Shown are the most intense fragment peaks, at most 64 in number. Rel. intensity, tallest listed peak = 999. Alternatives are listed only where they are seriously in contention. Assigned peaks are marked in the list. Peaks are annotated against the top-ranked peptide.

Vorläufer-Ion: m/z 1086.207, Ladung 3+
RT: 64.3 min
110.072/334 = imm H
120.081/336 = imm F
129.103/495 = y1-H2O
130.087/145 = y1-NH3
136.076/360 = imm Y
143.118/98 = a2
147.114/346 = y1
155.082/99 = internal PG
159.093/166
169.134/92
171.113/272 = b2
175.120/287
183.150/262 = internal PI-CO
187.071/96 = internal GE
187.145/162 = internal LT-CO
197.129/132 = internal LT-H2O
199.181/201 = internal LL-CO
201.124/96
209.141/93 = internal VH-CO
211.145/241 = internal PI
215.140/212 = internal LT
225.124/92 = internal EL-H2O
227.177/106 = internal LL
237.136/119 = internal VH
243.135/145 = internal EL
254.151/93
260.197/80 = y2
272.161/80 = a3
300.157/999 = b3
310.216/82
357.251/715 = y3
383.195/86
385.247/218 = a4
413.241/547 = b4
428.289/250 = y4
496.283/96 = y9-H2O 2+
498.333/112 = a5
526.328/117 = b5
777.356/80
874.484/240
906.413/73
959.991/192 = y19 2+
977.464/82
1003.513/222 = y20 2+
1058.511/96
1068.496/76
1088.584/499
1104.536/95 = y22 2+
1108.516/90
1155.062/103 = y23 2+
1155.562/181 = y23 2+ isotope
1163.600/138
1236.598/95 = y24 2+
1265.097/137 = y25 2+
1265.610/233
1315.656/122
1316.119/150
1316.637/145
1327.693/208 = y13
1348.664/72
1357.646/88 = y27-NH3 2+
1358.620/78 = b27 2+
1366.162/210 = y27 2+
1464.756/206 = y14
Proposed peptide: IGELLTTGYTSDSPGNSVHGSSSFSSFLAPIK
Assignment confidence: tentative, 50%
Could also be: IGELITTGYTSDSPGNSVHGSSSFSSFLAPIK (tentative, 50%)
Mass alone cannot separate the I and L versions.

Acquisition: Digested with trypsin. The technique used to fragment the peptides was HCD.